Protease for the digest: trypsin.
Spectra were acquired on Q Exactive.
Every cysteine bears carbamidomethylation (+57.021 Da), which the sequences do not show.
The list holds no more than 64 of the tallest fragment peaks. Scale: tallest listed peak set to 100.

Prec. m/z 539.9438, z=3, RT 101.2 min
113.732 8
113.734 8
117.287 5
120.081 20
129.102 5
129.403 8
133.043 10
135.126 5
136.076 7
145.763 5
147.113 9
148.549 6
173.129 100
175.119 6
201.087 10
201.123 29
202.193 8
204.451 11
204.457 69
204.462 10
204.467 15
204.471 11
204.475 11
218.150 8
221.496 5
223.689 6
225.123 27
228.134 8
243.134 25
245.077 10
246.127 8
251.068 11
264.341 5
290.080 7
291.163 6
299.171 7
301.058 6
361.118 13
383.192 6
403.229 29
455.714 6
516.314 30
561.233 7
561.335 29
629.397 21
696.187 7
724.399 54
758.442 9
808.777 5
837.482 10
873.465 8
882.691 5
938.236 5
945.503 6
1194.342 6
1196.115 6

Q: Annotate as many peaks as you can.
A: 147.113: y1 +K | 218.150: y2 +A | 403.229: y4 +NA | 516.314: y5 +I | 629.397: y6 +L | 758.442: y7 +E | 873.465: y8 +D | 201.123: b2 +SI | 561.233: b5 +AEC | 129.102: y1-H2O | 383.192: b4-H2O | 173.129: a2 | 299.171: INA internal | 361.118: AEC internal | 133.043: imm. C(cam)

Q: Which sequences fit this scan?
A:
1. SIAECLADELINAAK (0.99)